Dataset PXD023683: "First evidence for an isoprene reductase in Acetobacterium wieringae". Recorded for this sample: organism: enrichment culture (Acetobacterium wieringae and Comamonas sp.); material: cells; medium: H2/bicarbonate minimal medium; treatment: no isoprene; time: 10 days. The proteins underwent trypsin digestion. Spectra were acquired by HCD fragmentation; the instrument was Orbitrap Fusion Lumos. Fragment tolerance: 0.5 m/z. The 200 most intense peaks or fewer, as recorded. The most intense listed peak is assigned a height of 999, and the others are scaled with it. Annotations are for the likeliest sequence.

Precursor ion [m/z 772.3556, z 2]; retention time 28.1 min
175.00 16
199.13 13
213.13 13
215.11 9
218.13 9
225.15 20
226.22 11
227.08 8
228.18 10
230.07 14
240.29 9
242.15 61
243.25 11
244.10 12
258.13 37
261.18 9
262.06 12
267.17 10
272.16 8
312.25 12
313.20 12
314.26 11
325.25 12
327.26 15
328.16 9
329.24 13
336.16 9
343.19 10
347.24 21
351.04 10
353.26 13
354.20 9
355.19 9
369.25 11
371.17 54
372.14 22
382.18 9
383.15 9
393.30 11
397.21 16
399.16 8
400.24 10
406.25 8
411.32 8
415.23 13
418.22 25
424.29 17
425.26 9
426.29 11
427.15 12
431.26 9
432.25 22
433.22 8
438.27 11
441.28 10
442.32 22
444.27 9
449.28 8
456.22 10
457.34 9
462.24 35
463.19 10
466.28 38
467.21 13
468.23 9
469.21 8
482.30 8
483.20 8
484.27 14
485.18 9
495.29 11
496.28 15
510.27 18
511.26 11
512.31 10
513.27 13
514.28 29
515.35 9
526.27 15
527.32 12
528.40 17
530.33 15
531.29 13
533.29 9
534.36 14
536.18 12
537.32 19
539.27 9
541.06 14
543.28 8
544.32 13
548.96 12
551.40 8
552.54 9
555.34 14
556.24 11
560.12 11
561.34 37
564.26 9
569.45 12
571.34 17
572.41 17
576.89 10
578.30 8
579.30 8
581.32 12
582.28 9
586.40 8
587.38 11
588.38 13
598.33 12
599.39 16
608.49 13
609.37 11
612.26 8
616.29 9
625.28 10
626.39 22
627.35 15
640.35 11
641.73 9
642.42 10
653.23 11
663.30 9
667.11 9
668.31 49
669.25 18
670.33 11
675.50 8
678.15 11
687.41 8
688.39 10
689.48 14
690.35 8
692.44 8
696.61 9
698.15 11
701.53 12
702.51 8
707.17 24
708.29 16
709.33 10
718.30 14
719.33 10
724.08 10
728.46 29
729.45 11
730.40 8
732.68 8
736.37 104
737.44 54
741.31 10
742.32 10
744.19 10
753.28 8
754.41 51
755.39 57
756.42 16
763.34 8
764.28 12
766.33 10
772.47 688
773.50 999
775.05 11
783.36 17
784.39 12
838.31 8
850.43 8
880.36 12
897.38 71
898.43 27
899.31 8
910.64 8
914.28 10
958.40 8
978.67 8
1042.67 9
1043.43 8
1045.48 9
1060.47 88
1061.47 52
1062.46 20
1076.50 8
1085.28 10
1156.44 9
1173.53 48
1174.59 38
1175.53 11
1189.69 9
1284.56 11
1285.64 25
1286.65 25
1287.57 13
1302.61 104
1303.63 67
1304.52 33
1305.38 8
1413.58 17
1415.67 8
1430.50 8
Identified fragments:
  225.15 b2-NH3+
  242.15 b2+
  343.19 a3+
  353.26 b3-H2O+
  371.17 b3+
  466.28 y3+
  484.27 b4+
  564.26 y4-NH3+
  578.30 y9-H2O++
  581.32 y4+
  668.31 y5+
  669.25 y5+ 13C
  763.34 prec-H2O++
  766.33 y6-NH3+
  783.36 y6+
  880.36 y7-NH3+
  897.38 y7+
  898.43 y7+ 13C
  1060.47 y8+
  1173.53 y9+
  1174.59 y9+ 13C
  1284.56 y10-H2O+
  1302.61 y10+
  1303.63 y10+ 13C
  1430.50 y11+
Call: IQELYNDSDYQR, 99%
Mass error: +1.0 ppm
Share of listed intensity explained: 17%
Bonds covered: 9 of 11
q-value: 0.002